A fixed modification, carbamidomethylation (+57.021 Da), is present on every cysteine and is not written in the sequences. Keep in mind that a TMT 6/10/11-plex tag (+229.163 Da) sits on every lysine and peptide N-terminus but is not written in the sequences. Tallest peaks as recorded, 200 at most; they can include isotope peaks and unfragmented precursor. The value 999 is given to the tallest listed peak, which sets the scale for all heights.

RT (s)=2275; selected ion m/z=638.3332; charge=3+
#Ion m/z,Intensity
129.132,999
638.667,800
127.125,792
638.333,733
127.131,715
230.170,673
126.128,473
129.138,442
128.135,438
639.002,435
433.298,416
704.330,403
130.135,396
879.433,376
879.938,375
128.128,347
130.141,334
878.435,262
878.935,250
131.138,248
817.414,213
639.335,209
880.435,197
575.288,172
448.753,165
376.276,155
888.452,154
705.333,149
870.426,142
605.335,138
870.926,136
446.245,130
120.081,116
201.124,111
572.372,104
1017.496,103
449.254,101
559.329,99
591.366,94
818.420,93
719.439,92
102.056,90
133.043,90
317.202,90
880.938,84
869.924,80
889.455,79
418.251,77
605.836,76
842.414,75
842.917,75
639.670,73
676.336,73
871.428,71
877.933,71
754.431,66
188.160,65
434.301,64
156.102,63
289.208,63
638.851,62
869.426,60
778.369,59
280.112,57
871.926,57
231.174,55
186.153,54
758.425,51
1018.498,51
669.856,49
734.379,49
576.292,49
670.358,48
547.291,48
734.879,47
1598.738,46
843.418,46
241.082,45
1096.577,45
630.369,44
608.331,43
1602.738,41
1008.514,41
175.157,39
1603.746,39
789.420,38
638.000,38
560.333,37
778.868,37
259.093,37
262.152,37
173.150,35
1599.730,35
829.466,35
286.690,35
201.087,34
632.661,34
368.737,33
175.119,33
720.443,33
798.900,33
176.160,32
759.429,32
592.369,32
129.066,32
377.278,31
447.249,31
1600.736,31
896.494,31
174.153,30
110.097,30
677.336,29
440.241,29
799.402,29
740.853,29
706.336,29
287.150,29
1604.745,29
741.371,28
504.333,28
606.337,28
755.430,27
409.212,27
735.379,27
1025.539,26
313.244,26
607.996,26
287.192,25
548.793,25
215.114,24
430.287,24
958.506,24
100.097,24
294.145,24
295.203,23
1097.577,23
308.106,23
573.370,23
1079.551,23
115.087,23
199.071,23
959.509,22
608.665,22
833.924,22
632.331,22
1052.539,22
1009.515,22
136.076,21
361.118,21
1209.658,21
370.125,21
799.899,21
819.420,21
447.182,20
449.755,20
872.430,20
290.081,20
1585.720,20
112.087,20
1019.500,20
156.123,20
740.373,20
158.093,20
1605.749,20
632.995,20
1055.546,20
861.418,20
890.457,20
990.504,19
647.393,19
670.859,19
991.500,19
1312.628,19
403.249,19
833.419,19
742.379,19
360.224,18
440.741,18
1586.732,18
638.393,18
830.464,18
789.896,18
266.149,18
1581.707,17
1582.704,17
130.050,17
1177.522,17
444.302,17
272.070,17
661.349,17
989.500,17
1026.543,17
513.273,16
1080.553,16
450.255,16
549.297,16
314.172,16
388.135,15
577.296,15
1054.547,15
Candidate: SEEEAKFPTM[+15.9949]NR (probable, 90%)
Precursor mass error: +0.6 ppm; Bonds covered: 5 of 11; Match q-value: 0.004; Species: Mus musculus; Measured neutral mass: 1911.978 Da; Residues whose order the peaks leave open: A5-N11
Annotation: reporter = 129.132, parent^3+ isotope = 638.667, reporter = 127.125, parent^3+ = 638.333, reporter = 127.131, cleaved tag = 230.170, reporter = 126.128, reporter = 129.138, reporter = 128.135, parent^3+ 2nd isotope = 639.002, b4 = 704.330, reporter = 130.135, reporter = 128.128, reporter = 130.141, reporter = 131.138, parent^3+ 3rd isotope = 639.335, b3 = 575.288, b4 isotope = 705.333, y8^2+ = 605.335, b2 = 446.245, imm F = 120.081, imm E = 102.056, b1 = 317.202, a2 = 418.251, y8^2+ isotope = 605.836, a4 = 676.336, a1 = 289.208, cleaved tag isotope = 231.174, y9^2+ = 669.856, y10^2+ = 734.379, b3 isotope = 576.292, y9^2+ isotope = 670.358, a3 = 547.291, y10^2+ isotope = 734.879, parent-17^3+ = 632.661, y1 = 175.119, y11^2+ = 798.900, b2 isotope = 447.249, a4 isotope = 677.336, y11^2+ isotope = 799.402, b4 2nd isotope = 706.336, y8^2+ 2nd isotope = 606.337, y10^2+ 2nd isotope = 735.379, parent-18^3+ = 632.331, y8 = 1209.658, internal-EEE-18 = 370.125, y11^2+ 2nd isotope = 799.899, imm R-17 = 112.087, y1-17 = 158.093, parent-17^3+ isotope = 632.995, y9^2+ 2nd isotope = 670.859, y11-18^2+ = 789.896, y9-17^2+ = 661.349, internal-EEE = 388.135, b3 2nd isotope = 577.296

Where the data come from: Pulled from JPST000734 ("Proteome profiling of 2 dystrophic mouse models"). The sample analysed here came from Mus musculus. Sample conditions: strain: C57BL/6 background; material: tibialis anterior muscle; health: mixed: healthy and Duchenne muscular dystrophy models; multiplexed genotypes: wild type, mdx, mdx52 (3 mice each); fraction: IEF fraction 48. Digestion protease: trypsin. Acquisition details: instrument Q Exactive, fragmentation HCD.